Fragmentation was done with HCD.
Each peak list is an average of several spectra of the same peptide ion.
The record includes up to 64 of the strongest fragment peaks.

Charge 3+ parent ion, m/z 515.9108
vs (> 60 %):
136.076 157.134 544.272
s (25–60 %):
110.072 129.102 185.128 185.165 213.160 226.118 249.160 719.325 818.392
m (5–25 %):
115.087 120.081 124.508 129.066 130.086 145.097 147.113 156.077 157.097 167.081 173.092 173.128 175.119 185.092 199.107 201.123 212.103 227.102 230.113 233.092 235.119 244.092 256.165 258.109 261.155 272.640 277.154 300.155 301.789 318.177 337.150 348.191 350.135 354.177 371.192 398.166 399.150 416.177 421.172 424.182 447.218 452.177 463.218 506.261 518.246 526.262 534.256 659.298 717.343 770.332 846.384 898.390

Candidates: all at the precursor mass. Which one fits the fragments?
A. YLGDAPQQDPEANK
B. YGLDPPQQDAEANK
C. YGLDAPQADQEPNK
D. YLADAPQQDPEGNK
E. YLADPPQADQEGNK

D = YLADAPQQDPEGNK.

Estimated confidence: very high, 99%
Peak annotations:
129.102: y1-H2O
130.086: y1-NH3
136.076: Y immonium
147.113: y1
249.160: a2
258.109: int ADA
261.155: y2
272.640: y5++
277.154: b2
300.155: int LAD
318.177: y3
348.191: b3
354.177: int PQQ
371.192: int LADA
398.166: int PEGN
399.150: int DPEG
447.218: y4
463.218: b4
506.261: a5
526.262: y5-H2O
534.256: b5
544.272: y5
659.298: y6
770.332: y7-NH3
898.390: y8-NH3